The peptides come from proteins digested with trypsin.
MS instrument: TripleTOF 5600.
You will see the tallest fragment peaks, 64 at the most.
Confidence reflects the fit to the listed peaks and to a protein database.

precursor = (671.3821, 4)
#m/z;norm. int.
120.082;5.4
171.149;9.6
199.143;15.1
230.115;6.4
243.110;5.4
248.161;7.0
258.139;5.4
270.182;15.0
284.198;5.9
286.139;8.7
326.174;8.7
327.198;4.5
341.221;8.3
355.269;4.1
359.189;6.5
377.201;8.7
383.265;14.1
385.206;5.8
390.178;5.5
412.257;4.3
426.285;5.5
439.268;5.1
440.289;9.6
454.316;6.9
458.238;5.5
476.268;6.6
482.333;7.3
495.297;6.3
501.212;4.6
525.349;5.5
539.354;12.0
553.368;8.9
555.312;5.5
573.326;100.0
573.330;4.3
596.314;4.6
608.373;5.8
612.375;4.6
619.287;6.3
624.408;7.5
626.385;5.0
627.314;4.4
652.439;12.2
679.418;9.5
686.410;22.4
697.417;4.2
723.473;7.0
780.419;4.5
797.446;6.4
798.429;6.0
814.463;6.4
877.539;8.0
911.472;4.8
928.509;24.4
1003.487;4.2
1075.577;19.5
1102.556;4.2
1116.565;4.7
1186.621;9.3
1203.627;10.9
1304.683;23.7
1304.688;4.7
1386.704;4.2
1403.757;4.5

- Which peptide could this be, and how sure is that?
  1) VVALVGIATAVDGLVTQFNQLPVETK (0.99)

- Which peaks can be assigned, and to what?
  120.082: immonium F
171.149: a2
199.143: b2
230.115: internal TQ
243.110: internal NQ
248.161: y2
270.182: b3
284.198: internal VAL
286.139: internal AVD
341.221: internal ALVG
355.269: a4
359.189: y3-H2O
377.201: y3
383.265: b4
385.206: internal VDGL
390.178: internal QFN
476.268: y4
482.333: b5
539.354: b6
555.312: y5-H2O
573.326: y5
652.439: b7
686.410: y6
723.473: b8
797.446: y7-NH3
814.463: y7
877.539: b10-H2O
911.472: y8-NH3
928.509: y8
1075.577: y9
1186.621: y10-NH3
1203.627: y10
1304.683: y11
1386.704: y12-NH3
1403.757: y12

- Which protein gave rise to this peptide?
  Palmitoyl-protein thioesterase ABHD10, mitochondrial (A0A8D1CBL3), residues 173 to 198 (shared; other genes: 3).

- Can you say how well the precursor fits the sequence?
  The error is -0.4 ppm, given a calculated m/z of 671.3824.

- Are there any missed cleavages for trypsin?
  The peptide contains none.